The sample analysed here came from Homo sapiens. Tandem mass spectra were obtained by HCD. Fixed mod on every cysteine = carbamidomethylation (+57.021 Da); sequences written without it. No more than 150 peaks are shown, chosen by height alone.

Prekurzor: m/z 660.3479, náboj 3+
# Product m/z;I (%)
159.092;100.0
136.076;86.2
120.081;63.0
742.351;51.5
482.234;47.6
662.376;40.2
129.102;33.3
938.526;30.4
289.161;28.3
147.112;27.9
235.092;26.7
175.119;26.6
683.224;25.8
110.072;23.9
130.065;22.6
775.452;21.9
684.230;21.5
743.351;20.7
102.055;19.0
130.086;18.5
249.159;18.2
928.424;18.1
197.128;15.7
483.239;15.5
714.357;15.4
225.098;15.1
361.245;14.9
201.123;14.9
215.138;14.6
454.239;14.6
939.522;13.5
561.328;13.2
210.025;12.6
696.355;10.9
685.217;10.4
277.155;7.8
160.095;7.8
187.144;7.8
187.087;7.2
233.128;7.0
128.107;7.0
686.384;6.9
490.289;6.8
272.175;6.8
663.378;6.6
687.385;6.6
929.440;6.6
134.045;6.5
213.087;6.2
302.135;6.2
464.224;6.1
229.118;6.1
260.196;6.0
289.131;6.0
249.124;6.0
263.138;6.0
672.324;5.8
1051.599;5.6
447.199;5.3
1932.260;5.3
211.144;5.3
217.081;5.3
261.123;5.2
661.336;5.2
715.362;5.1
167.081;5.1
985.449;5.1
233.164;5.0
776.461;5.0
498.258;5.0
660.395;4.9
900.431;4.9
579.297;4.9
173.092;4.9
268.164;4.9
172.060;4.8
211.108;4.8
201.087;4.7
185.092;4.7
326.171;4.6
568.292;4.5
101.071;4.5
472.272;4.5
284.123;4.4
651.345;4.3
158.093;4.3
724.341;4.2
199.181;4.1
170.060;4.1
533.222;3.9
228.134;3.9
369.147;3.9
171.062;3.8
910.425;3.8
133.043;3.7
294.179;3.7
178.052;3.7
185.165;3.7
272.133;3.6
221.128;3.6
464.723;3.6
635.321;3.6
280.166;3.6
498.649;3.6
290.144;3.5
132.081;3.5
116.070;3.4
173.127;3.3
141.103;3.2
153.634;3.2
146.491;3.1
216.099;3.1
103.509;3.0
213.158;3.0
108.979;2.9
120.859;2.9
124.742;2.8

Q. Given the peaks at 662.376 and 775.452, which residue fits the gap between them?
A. Difference 113.076, in line with leucine or isoleucine (L/I) (residue mass 113.084).

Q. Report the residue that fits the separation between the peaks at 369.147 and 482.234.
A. The gap comes to 113.087. The residue that fits is leucine or isoleucine (L/I), residue mass 113.084.

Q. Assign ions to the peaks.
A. immonium E (102.055) | immonium H (110.072) | y1-H2O (129.102) | y1-NH3 (130.086) | immonium Y (136.076) | y1 (147.112) | immonium W (159.092) | immonium W isotope (160.095) | int. TA (173.092) | int. LT-CO (187.144) | int. LT-H2O (197.128) | int. AE (201.087) | int. LP (211.144) | int. LT (215.138) | b2 (225.098) | int. PY-CO (233.128) | int. LY-CO (249.159) | y2 (260.196) | int. PY (261.123) | int. GLP (268.164) | int. LY (277.155) | int. TAE-H2O (284.123) | b6++ (290.144) | int. TAE (302.135) | y3 (361.245) | b4 (369.147) | int. PYW (447.199) | a5 (454.239) | b5-H2O (464.224) | y4-H2O (472.272) | b5 (482.234) | b5 isotope (483.239) | y4 (490.289) | y5 (561.328) | b6 (579.297) | y6 (662.376) | y6 isotope (663.378) | a7 (714.357) | a7 isotope (715.362) | b7-H2O (724.341) | b7 (742.351) | b7 isotope (743.351) | y7 (775.452) | y7 isotope (776.461) | a8 (900.431) | b8-H2O (910.425) | b8 (928.424) | y8 (938.526) | y8 isotope (939.522) | y9 (1051.599)

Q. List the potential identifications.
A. HSSGLPYWLYLTAETLK
Probability: 99%

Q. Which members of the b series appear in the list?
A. b2, b4, b5, b6, b7 and b8.

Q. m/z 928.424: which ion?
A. The ion at m/z 928.424 is b8, corresponding to the first 8 residues (HSSGLPYW), charge 1+.

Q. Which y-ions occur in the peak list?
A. y1, y2, y3, y4, y5, y6, y7, y8 and y9.